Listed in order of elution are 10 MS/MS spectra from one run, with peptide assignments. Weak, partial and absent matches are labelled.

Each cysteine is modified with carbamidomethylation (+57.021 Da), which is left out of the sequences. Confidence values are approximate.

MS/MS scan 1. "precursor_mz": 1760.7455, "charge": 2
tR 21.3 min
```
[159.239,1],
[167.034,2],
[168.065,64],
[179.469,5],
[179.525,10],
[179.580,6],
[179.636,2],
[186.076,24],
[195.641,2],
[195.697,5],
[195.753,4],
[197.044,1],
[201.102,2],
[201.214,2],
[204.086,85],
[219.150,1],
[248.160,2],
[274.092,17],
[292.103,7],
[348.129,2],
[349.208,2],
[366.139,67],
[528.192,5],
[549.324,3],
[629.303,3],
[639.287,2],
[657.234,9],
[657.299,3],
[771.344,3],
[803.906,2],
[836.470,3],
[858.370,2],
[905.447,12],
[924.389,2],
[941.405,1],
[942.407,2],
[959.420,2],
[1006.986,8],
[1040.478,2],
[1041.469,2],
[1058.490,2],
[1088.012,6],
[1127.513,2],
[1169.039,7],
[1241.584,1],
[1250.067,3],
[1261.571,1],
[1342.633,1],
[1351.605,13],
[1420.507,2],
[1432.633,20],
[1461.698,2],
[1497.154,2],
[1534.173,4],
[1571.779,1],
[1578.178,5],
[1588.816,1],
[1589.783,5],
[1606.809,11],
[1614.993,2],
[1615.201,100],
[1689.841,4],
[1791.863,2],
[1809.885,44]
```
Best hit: FVEGSHN(HexNAc4Hex5NeuAc1)STVSLTTK (prob. 0.90)
Elemental formula: C142H230N24O78; Mass error: -0.1 ppm; Explained intensity: 66%
Identified fragments: ox HexNAc-2H2O = 168.065; ox HexNAc-H2O = 186.076; ox HexNAc = 204.086; a2+ = 219.150; y2+ = 248.160; ox NeuAc-H2O = 274.092; ox NeuAc = 292.103; y3+ = 349.208; ox HexHexNAc = 366.139; ox Hex2HexNAc = 528.192; y5+ = 549.324; a6+ = 629.303; b6-H2O+ = 639.287; ox HexHexNAcNeuAc = 657.234; b6+ = 657.299; b7+ = 771.344; Y0++ = 803.906; y8+ = 836.470; b8+ = 858.370; Y1++ = 905.447; b9-H2O+ = 941.405; b9+ = 959.420; Y2++ = 1006.986; b10-H2O+ = 1040.478; b10-NH3+ = 1041.469; b10+ = 1058.490; Y3++ = 1088.012; b11-H2O+ = 1127.513; Y4++ = 1169.039; b12-NH3+ = 1241.584; Y5++ = 1250.067; b13-NH3+ = 1342.633; Y0+ = 1606.809; Y1+ = 1809.885

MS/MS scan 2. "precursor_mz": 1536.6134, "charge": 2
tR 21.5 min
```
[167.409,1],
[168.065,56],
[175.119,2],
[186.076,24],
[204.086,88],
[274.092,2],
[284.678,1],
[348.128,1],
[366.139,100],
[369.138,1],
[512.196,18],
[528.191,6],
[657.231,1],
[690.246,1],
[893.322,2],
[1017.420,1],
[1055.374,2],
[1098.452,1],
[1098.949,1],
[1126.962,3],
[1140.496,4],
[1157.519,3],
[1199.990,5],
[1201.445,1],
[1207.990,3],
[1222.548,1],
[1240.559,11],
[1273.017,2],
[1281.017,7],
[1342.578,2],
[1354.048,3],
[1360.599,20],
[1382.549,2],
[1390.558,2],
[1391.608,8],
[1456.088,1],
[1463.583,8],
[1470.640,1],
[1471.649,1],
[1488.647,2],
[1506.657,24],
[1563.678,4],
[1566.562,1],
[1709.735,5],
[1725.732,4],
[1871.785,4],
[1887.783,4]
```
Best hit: unidentified

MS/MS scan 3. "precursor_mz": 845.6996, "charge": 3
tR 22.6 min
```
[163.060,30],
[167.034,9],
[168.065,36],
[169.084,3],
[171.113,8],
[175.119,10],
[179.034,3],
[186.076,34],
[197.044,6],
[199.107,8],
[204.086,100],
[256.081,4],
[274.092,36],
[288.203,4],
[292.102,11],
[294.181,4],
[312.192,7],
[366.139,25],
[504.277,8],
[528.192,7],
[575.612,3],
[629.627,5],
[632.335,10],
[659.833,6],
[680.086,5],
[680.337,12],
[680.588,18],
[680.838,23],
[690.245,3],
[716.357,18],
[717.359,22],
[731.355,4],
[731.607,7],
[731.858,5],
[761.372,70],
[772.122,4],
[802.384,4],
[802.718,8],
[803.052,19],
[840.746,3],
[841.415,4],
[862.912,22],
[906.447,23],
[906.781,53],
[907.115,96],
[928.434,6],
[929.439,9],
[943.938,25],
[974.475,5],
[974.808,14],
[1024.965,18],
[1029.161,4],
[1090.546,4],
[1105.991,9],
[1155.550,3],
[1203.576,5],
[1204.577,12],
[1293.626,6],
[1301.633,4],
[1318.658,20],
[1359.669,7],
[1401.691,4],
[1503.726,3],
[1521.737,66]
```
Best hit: IDSTGNVTNELR carrying about 1216 Da of N-glycan of unsettled composition (prob. 0.90)
Identified fragments: ox HexNAc-2H2O = 168.065; y1+ = 175.119; ox HexNAc-H2O = 186.076; ox HexNAc = 204.086; y2+ = 288.203; ox HexHexNAc = 366.139; ox Hex2HexNAc = 528.192; Y2+++ = 575.612; Y3+++ = 629.627; y5+ = 632.335; Y0++ = 659.833; Y1++ = 761.372; Y2++ = 862.912; Y3++ = 943.938; Y4++ = 1024.965; y10+ = 1090.546; Y5++ = 1105.991; Y0+ = 1318.658; Y1+ = 1521.737

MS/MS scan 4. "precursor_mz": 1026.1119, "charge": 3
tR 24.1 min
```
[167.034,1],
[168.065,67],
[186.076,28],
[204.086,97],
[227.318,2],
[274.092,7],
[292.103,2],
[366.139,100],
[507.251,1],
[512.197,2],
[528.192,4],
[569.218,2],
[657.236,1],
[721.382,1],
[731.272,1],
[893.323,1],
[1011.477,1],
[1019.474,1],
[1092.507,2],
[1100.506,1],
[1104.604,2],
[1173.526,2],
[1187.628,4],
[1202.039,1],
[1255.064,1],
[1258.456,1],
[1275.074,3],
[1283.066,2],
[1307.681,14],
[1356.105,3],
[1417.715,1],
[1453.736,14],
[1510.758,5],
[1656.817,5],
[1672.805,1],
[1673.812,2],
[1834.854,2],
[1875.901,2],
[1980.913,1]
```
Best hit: GLNVTLSSTGR carrying about 1972 Da of N-glycan of unsettled composition (prob. 0.90)
Identified fragments: ox HexNAc-2H2O = 168.065; ox HexNAc-H2O = 186.076; ox HexNAc = 204.086; ox HexHexNAc = 366.139; y5+ = 507.251; ox HexHexNAcFuc = 512.197; ox Hex2HexNAc = 528.192; y7+ = 721.382; Y0+ = 1104.604; Y1+ = 1307.681; Y1+Fuc+ = 1453.736; Y2+ = 1510.758; Y2+Fuc+ = 1656.817; Y3+ = 1672.805; Y3+ isotope = 1673.812; Y4+ = 1834.854

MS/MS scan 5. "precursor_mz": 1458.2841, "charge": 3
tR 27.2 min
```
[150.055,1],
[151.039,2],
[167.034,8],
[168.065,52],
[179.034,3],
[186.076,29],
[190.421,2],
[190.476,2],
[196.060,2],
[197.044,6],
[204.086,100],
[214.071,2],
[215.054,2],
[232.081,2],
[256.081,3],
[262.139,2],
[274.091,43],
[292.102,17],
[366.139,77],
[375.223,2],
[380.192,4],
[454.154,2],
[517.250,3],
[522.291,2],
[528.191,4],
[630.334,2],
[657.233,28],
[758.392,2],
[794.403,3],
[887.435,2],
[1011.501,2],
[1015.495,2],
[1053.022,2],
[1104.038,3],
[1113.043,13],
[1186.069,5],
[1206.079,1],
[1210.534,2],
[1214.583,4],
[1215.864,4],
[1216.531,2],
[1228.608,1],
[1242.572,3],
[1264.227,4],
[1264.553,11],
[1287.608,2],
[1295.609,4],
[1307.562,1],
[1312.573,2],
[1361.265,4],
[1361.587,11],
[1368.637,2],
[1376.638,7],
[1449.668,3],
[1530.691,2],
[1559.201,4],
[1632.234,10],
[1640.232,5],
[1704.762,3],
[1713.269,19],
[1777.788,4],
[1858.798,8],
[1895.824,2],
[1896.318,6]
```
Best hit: ELHHLQEQN(HexNAc4Hex5Fuc1NeuAc2)VSNAFLDK (prob. 0.90)
Elemental formula: C178H282N32O94; Mass error: +0.8 ppm; Explained intensity: 72%
Identified fragments: ox HexNAc-2H2O = 168.065; ox HexNAc-H2O = 186.076; ox HexNAc = 204.086; y2+ = 262.139; ox NeuAc-H2O = 274.091; ox NeuAc = 292.102; ox HexHexNAc = 366.139; y3+ = 375.223; b3+ = 380.192; b4+ = 517.250; y4+ = 522.291; ox Hex2HexNAc = 528.191; b5+ = 630.334; ox HexHexNAcNeuAc = 657.233; b6+ = 758.392; y7+ = 794.403; b7+ = 887.435; Y0++ = 1011.501; b8+ = 1015.495; Y1++ = 1113.043; Y1+Fuc++ = 1186.069; Y2++ = 1214.583; b10+ = 1228.608; Y2+Fuc++ = 1287.608; Y3++ = 1295.609; Y4++ = 1376.638

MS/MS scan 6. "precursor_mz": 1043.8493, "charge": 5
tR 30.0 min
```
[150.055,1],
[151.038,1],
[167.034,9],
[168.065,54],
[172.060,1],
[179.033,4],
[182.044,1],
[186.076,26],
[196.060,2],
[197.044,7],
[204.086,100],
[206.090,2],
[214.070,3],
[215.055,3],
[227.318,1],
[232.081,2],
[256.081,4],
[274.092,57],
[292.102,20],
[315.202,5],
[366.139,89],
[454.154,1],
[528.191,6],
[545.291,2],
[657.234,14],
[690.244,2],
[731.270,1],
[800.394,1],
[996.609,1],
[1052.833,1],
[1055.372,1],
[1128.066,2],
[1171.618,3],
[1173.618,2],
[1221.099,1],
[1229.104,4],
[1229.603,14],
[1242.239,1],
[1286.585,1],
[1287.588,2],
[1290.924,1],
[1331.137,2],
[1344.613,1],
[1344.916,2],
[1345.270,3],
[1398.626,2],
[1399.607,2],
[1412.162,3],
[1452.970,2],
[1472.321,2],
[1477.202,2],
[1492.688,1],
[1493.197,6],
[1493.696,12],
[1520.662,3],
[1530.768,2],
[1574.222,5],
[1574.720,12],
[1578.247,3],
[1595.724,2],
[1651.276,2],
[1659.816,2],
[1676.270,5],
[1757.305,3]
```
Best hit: unidentified

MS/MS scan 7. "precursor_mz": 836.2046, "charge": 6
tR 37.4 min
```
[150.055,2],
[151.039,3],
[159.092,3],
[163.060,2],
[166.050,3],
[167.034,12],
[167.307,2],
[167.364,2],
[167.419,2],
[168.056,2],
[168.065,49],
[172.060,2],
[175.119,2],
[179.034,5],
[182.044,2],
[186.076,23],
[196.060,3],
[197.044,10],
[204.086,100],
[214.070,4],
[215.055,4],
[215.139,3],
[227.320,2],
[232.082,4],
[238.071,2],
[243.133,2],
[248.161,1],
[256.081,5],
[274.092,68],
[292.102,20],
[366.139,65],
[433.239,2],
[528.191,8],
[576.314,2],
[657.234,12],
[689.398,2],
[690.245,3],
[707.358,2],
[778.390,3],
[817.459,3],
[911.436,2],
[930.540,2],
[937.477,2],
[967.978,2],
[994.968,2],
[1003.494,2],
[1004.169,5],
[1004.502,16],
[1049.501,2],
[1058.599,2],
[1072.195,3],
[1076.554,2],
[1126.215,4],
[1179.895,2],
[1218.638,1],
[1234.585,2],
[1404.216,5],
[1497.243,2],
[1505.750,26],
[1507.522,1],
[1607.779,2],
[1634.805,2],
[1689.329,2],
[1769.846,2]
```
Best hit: LEPVHLQLQCMSQEQLAQVAAN(HexNAc4Hex5NeuAc2)ATK (prob. 0.90)
Elemental formula: C203H335N41O100S2; Mass error: +0.2 ppm; Explained intensity: 79%
Identified fragments: ox HexNAc-2H2O = 168.065; ox HexNAc-H2O = 186.076; ox HexNAc = 204.086; a2+ = 215.139; b2+ = 243.133; y2+ = 248.161; ox NeuAc-H2O = 274.092; ox NeuAc = 292.102; ox HexHexNAc = 366.139; y4+ = 433.239; ox Hex2HexNAc = 528.191; b5+ = 576.314; ox HexHexNAcNeuAc = 657.234; b6+ = 689.398; b7+ = 817.459; b15++ = 911.436; b8+ = 930.540; b16++ = 967.978; b17++ = 1003.494; Y1+++ = 1004.169; Y1+++ isotope = 1004.502; b9+ = 1058.599; Y4+++ = 1179.895; b10+ = 1218.638; Y0++ = 1404.216; Y1++ = 1505.750

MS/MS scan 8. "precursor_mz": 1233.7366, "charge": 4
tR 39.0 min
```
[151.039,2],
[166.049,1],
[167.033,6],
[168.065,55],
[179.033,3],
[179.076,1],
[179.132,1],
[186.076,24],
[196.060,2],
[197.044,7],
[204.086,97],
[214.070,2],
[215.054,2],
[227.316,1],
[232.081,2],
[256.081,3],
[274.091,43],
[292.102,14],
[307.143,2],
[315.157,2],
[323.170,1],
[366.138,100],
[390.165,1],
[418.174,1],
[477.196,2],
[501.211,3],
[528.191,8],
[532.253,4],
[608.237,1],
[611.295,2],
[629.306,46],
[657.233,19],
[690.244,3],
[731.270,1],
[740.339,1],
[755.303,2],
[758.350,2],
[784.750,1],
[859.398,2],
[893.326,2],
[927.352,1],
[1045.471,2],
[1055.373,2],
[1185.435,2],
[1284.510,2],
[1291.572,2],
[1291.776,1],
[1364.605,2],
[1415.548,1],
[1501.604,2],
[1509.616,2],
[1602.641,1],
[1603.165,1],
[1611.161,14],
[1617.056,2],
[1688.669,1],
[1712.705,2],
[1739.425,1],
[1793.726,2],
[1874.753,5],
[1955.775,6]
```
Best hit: SPYEMFGDEEVMCLNGN(HexNAc4Hex5NeuAc1)WTEPPQCK (prob. 0.90)
Elemental formula: C202H307N37O97S4; Mass error: +1.3 ppm; Explained intensity: 89%
Identified fragments: ox HexNAc-2H2O = 168.065; ox HexNAc-H2O = 186.076; ox HexNAc = 204.086; ox NeuAc-H2O = 274.091; ox NeuAc = 292.102; y2+ = 307.143; y5++ = 315.157; internal PPQ = 323.170; ox HexHexNAc = 366.138; internal PYE = 390.165; y3-NH3+ = 418.174; b4+ = 477.196; ox Hex2HexNAc = 528.191; y4+ = 532.253; b5+ = 608.237; y5+ = 629.306; ox HexHexNAcNeuAc = 657.233; y6-H2O+ = 740.339; b6+ = 755.303; y6+ = 758.350; y7+ = 859.398; b8+ = 927.352; y8+ = 1045.471; b10+ = 1185.435; b11+ = 1284.510; b12+ = 1415.548; Y0++ = 1509.616; Y1++ = 1611.161; b14+ = 1688.669; Y2++ = 1712.705; Y3++ = 1793.726; Y4++ = 1874.753; b17-H2O+ = 1955.775

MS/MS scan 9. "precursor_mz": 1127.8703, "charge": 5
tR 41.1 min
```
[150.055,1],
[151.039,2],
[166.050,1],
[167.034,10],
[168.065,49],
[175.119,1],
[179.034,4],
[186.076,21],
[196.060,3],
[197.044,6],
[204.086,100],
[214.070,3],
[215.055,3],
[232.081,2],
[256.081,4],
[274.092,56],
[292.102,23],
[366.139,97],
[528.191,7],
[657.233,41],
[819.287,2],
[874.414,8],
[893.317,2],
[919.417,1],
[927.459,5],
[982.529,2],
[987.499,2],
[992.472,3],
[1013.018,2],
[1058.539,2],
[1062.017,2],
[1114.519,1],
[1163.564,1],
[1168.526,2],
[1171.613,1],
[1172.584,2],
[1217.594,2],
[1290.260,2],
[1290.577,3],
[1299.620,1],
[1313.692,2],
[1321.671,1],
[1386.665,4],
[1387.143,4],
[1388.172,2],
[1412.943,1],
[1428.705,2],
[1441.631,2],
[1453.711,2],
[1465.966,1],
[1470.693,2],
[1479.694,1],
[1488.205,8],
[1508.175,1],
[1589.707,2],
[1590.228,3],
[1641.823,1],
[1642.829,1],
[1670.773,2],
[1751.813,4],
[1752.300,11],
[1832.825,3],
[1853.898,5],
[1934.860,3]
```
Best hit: N(HexNAc5Hex6NeuAc3)ISDGFDGIPDNVDAALALPAHSYSGR picked at isotope +2 (prob. 0.90)
Elemental formula: C229H358N42O121; Explained intensity: 85%
Identified fragments: ox HexNAc-2H2O = 168.065; y1+ = 175.119; ox HexNAc-H2O = 186.076; ox HexNAc = 204.086; ox NeuAc-H2O = 274.092; ox NeuAc = 292.102; ox HexHexNAc = 366.139; ox Hex2HexNAc = 528.191; ox HexHexNAcNeuAc = 657.233; y8+ = 874.414; b9+ = 919.417; y18++ = 927.459; y9+ = 987.499; Y1+++ = 992.472; y10+ = 1058.539; y23-NH3++ = 1163.564; y11+ = 1171.613; b26++ = 1299.620; y13+ = 1313.692; Y0++ = 1386.665; y14+ = 1428.705; b14-H2O+ = 1441.631; Y1++ = 1488.205; y16+ = 1641.823; y16+ isotope = 1642.829; Y3++ = 1670.773; Y4++ = 1751.813; Y4++ isotope = 1752.300; Y5++ = 1832.825; y18+ = 1853.898

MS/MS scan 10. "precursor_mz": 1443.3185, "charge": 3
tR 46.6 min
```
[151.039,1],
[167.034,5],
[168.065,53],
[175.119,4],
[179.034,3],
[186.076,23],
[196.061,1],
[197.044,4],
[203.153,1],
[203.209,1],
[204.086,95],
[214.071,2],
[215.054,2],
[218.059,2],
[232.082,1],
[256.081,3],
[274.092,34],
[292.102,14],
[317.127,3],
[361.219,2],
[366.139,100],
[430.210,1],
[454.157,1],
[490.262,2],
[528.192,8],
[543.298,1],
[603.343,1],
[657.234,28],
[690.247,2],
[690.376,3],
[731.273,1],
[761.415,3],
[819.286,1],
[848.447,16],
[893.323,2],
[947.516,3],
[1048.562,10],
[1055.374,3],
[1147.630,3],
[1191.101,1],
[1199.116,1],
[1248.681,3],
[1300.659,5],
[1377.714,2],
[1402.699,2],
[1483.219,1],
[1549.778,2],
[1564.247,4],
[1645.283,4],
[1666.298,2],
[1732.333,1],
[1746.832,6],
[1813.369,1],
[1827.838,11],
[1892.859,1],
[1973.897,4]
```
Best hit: GCVLLSYLNETVTVSASLESVR plus an N-glycan near 1931 Da; its composition is open (prob. 0.90)
Identified fragments: ox HexNAc-2H2O = 168.065; y1+ = 175.119; ox HexNAc-H2O = 186.076; ox HexNAc = 204.086; b2+ = 218.059; b3+ = 317.127; y3+ = 361.219; ox HexHexNAc = 366.139; b4+ = 430.210; y4+ = 490.262; ox Hex2HexNAc = 528.192; b5+ = 543.298; y5+ = 603.343; y6+ = 690.376; y7+ = 761.415; y8+ = 848.447; y9+ = 947.516; y10+ = 1048.562; y11+ = 1147.630; Y0++ = 1199.116; y12+ = 1248.681; Y1++ = 1300.659; y13+ = 1377.714; Y3++ = 1483.219; b14+ = 1549.778; Y4++ = 1564.247; Y5++ = 1645.283

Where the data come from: The digestion used trypsin. Fragmentation was done with HCD.